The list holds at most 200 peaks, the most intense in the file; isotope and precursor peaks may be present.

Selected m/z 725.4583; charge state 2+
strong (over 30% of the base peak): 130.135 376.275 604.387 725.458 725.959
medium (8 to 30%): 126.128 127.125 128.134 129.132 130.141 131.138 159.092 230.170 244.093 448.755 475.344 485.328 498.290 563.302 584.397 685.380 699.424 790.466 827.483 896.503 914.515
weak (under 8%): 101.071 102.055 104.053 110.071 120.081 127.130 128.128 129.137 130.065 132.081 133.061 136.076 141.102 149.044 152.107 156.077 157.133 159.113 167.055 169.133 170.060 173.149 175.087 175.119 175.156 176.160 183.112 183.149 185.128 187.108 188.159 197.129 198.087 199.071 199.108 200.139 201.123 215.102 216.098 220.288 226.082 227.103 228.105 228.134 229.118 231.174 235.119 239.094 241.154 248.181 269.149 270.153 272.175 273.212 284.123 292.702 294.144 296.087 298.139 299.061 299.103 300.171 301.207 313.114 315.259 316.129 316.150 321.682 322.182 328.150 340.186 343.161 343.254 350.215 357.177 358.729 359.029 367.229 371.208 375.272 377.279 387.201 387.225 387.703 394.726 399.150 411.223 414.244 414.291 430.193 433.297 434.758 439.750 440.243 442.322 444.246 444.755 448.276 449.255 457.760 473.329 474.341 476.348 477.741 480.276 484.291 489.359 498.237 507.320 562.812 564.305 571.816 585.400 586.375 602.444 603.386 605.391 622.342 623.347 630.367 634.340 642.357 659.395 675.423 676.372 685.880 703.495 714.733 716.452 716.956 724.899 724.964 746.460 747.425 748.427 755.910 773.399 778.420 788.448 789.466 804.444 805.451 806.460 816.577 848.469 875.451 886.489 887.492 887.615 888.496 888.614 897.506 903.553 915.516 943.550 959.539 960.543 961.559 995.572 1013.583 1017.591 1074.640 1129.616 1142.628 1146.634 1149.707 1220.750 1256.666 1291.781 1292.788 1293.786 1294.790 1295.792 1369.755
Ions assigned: 376.275: y1 +K[TMT6plex] | 489.359: y2 +L | 602.444: y3 +L | 703.495: y4 +T | 816.577: y5 +I | 887.615: y6 +A | 1149.707: y8 +FD | 301.207: b1 +[TMT6plex]-A | 448.276: b2 +F | 563.302: b3 +D | 634.340: b4 +A | 747.425: b5 +I | 848.469: b6 +T | 961.559: b7 +L | 1074.640: b8 +L | 943.550: b7-H2O | 273.212: a1 | 716.452: precursor-H2O++ | 725.458: precursor++ | 120.081: immonium F | 230.170: whole tag | 126.128: reporter ion | 127.125: reporter ion | 127.130: reporter ion | 128.128: reporter ion | 128.134: reporter ion | 129.132: reporter ion | 129.137: reporter ion | 130.135: reporter ion | 130.141: reporter ion | 131.138: reporter ion | 231.174: whole tag isotope | 377.279: y1 isotope | 564.305: b3 isotope | 716.956: precursor-H2O++ isotope | 725.959: precursor++ isotope | 748.427: b5 isotope | 888.614: y6 isotope
Plausible peptides:
* [TMT6plex]-AFDAITLLK[TMT6plex]: 0.99
Mods: a TMT 6/10/11-plex tag on the N-terminus and a TMT 6/10/11-plex tag on K9 | Chemical formula: C63[13C]8H118N12[15N]2O17 | Backbone bonds with an ion: 8 of 8 | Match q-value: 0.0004 | Observed mass: 1448.902 Da | Stretches of unproven order: none

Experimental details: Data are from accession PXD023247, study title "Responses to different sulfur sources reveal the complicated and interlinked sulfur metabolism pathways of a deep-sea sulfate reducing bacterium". The sample was prepared from Oceanidesulfovibrio marinus. Sample conditions: run type: fraction series; strain: CS1; material: cells. The enzyme used for digestion was trypsin. Recorded with HCD fragmentation (instrument: Q Exactive Plus).